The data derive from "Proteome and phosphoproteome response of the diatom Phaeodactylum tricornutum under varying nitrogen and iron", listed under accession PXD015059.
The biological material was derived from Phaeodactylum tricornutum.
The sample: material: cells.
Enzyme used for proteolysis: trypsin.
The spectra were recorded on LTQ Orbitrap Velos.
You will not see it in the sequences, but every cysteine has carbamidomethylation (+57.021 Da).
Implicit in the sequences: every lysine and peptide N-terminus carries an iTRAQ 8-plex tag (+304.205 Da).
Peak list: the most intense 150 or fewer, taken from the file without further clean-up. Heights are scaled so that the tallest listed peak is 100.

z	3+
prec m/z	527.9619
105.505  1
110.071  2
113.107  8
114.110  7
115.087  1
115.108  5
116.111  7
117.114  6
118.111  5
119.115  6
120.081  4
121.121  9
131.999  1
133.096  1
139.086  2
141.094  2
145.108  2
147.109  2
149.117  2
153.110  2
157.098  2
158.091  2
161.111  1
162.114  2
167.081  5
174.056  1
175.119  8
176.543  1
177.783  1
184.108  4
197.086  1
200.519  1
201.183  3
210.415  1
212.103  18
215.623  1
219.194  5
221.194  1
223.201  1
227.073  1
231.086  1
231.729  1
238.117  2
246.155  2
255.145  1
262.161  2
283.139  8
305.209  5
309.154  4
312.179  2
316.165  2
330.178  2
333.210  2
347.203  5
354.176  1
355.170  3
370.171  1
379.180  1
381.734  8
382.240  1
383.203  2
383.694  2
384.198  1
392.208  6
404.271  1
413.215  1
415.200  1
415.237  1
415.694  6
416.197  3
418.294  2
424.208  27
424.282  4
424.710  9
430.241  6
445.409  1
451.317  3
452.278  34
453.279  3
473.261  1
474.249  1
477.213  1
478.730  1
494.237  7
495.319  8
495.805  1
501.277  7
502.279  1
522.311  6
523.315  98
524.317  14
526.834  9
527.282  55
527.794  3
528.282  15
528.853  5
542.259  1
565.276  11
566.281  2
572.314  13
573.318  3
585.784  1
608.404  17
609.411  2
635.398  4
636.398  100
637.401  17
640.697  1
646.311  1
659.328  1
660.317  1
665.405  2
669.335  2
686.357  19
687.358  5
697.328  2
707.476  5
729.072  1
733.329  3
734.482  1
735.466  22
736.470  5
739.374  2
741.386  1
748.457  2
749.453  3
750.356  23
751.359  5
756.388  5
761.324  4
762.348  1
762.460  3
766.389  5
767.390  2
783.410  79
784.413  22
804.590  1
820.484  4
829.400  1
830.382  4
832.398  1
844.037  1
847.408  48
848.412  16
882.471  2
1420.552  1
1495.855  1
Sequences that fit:
* FALVPNAAM[+15.9949]TAR 0.99
Modifications: oxidation on M9
Monoisotopic mass: 1580.8652 Da
Mass error: -0.8 ppm
Bond coverage: 10 of 11
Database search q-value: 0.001
Organism: Phaeodactylum tricornutum
Measured neutral mass: 1580.864 Da
Order not fixed by the main ion series: N6-A7
Peak assignments:
tag reporter 113.107
tag reporter 114.110
tag reporter 115.108
tag reporter 116.111
tag reporter 117.114
tag reporter 118.111
tag reporter 119.115
tag reporter 121.121
y(1)-NH3 158.091
y(1) 175.119
internal PN-CO 184.108
internal PN 212.103
y(2) 246.155
y(5)^2+ 283.139
tag ion 305.209
y(9)^3+ 316.165
y(3)-NH3 330.178
y(3) 347.203
internal PNAA 354.176
y(8)-CH4SO^2+ 392.208
y(8)-H2O^2+ 415.200
y(8)-NH3^2+ 415.694
y(8)-NH3^2+ M+1 416.197
y(8)^2+ 424.208
a(1) 424.282
y(8)^2+ M+1 424.710
y(4)-CH4SO 430.241
b(1) 452.278
b(1) M+1 453.279
y(4)-NH3 477.213
y(4) 494.237
a(2) 495.319
y(5)-CH4SO 501.277
y(5)-CH4SO M+1 502.279
b(2) 523.315
b(2) M+1 524.317
y(5) 565.276
y(5) M+1 566.281
y(6)-CH4SO 572.314
y(6)-CH4SO M+1 573.318
a(3) 608.404
a(3) M+1 609.411
b(3) 636.398
b(3) M+1 637.401
y(7)-CH4SO 686.357
y(7)-CH4SO M+1 687.358
a(4) 707.476
y(7)-NH3 733.329
b(4) 735.466
b(4) M+1 736.470
y(7) 750.356
y(7) M+1 751.359
y(8)-CH4SO 783.410
y(8)-CH4SO M+1 784.413
y(8)-H2O 829.400
y(8)-NH3 830.382
y(8) 847.408
y(8) M+1 848.412
y(9)-CH4SO 882.471